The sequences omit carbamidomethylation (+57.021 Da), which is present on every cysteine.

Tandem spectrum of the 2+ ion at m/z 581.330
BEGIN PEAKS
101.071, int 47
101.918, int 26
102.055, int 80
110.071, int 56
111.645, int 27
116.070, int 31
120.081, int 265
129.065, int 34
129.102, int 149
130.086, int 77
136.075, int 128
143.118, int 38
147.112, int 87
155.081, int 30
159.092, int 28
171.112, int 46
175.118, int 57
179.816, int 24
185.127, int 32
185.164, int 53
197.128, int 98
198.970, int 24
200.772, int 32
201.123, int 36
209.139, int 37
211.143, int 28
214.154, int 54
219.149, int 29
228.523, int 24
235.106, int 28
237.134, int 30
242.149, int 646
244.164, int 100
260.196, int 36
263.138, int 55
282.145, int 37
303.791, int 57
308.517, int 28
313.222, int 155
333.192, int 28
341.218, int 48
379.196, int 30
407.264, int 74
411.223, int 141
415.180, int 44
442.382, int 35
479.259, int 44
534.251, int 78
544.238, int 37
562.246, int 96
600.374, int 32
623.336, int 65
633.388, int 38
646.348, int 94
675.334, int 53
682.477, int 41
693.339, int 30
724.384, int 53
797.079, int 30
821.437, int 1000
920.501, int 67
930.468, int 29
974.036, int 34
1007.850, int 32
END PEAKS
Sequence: AGLVPTTDFLK
Chance of being right: 99%
Monoisotopic mass: 1160.6441 Da
Bonds covered: 8 of 10
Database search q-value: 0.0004
Observed mass: 1160.645 Da
Peak identities:
BEGIN PEAKS
101.071, int 47 a2
101.918, int 26 ?
102.055, int 80 ?
110.071, int 56 ?
111.645, int 27 ?
116.070, int 31 ?
120.081, int 265 imm F
129.065, int 34 b2
129.102, int 149 y1-H2O
130.086, int 77 y1-NH3
136.075, int 128 ?
143.118, int 38 int GL-CO
147.112, int 87 y1
155.081, int 30 ?
159.092, int 28 ?
171.112, int 46 int GL
175.118, int 57 ?
179.816, int 24 ?
185.127, int 32 ?
185.164, int 53 ?
197.128, int 98 int VP
198.970, int 24 ?
200.772, int 32 ?
201.123, int 36 ?
209.139, int 37 ?
211.143, int 28 ?
214.154, int 54 a3
219.149, int 29 ?
228.523, int 24 ?
235.106, int 28 ?
237.134, int 30 ?
242.149, int 646 b3
244.164, int 100 ?
260.196, int 36 y2
263.138, int 55 ?
282.145, int 37 ?
303.791, int 57 ?
308.517, int 28 ?
313.222, int 155 a4
333.192, int 28 ?
341.218, int 48 b4
379.196, int 30 ?
407.264, int 74 y3
411.223, int 141 y7^2
415.180, int 44 int PTTD
442.382, int 35 ?
479.259, int 44 ?
534.251, int 78 ?
544.238, int 37 ?
562.246, int 96 int PTTDF
600.374, int 32 ?
623.336, int 65 y5
633.388, int 38 ?
646.348, int 94 ?
675.334, int 53 int PTTDFL
682.477, int 41 ?
693.339, int 30 ?
724.384, int 53 y6
797.079, int 30 ?
821.437, int 1000 y7
920.501, int 67 y8
930.468, int 29 ?
974.036, int 34 ?
1007.850, int 32 ?
END PEAKS

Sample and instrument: In terms of species, the sample is from Actinia fragacea. The sample: extract: SDT buffer protein extract, trypsin digest. The proteins had been digested by trypsin. Acquisition: HCD on Q Exactive HF.